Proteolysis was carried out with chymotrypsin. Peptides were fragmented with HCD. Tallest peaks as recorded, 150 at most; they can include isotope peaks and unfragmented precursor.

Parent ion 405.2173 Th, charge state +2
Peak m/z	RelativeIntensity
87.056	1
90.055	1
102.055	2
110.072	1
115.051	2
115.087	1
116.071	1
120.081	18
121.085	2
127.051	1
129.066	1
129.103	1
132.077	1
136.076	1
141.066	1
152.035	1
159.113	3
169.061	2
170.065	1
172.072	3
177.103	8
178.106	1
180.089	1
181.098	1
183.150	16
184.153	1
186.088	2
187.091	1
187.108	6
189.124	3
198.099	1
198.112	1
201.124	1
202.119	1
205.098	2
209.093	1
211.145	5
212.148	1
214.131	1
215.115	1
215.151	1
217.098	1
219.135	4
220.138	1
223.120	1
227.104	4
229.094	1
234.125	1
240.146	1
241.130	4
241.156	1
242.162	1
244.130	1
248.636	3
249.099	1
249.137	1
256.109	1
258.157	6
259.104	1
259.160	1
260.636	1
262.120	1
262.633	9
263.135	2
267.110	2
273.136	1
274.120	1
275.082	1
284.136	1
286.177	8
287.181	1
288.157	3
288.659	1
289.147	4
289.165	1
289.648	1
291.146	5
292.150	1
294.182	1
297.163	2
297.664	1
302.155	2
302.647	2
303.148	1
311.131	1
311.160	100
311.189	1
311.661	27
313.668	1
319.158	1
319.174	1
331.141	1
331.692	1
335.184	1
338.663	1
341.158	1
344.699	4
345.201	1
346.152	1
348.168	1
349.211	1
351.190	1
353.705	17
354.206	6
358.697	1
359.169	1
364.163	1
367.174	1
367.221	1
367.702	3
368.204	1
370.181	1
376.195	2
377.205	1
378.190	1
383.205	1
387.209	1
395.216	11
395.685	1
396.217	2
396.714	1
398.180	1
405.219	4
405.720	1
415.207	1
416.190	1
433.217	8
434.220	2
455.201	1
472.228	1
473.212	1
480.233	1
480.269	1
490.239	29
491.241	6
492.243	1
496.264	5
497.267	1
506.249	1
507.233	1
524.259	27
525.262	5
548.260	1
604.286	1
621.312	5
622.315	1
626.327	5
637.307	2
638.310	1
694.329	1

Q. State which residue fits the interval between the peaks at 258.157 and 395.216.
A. Spacing 137.059 -> histidine (H), residue mass 137.059.

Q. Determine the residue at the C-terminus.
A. Glycine [G].

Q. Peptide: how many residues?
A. 7 residues in total.

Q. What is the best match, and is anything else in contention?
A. TRHEPIG (98%)

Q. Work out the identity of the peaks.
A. Imm-E at 102.055; Imm-H at 110.072; internal-PI-CO at 183.150; internal-PI-CO 13C at 184.153; y2 at 189.124; internal-EP-H2O at 209.093; internal-PI at 211.145; internal-PI 13C at 212.148; internal-EP at 227.104; b2-H2O at 240.146; b2-NH3 at 241.130; internal-HE-H2O at 249.099; b2 at 258.157; b2 13C at 259.160; b4^2 at 262.633; b4^2 13C at 263.135; internal-HE at 267.110; y3 at 286.177; y3 13C at 287.181; b5-H2O^2 at 302.155; b5-NH3^2 at 302.647; b5-NH3^2 13C at 303.148; b5^2 at 311.160; b5^2 13C at 311.661; internal-HEP-H2O at 346.152; b6-H2O^2 at 358.697; internal-HEP at 364.163; a3 at 367.221; b6^2 at 367.702; b6^2 13C at 368.204; b3-H2O at 377.205; b3-NH3 at 378.190; b3 at 395.216; b3 13C at 396.217; precursor^2 at 405.219; precursor^2 13C at 405.720; a4 at 496.264; a4 13C at 497.267; b4-H2O at 506.249; b4-NH3 at 507.233; b4 at 524.259; b4 13C at 525.262; b5-NH3 at 604.286; b5 at 621.312; b5 13C at 622.315

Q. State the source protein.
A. Aldehyde dehydrogenase 1A1 (ALDH1A1, P00352), residues 155 to 161 (shared; other genes: 2).